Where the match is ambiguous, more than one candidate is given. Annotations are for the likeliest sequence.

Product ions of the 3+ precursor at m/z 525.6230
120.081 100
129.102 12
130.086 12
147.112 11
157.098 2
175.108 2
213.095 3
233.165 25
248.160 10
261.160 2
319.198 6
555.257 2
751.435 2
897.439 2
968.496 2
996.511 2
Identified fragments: imm. F at 120.081; a2+ at 233.165; y1-NH3+ at 130.086; y1-H2O+ at 129.102; y1+ at 147.112; y2+ at 248.160; y3+ at 319.198; b2+ at 261.160
Suggested sequence: FLADRPDAGITVATK
Match probability: 0.90
Competing matches: none close
Chemical formula: C70H115N19O22 | Calculated monoisotopic mass: 1573.8464 Da | Cleavages seen: 4 of 14 | Neutral mass: 1573.847 Da | Order not shown by the fragments: F1-L2, A3-V12

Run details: Origin (species): Microbacterium sp. LEw-1055. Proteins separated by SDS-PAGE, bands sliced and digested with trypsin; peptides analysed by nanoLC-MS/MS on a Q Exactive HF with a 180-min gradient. Conditions of this sample: strain: Viu22. Cleaved with trypsin. MS instrument: Q Exactive HF.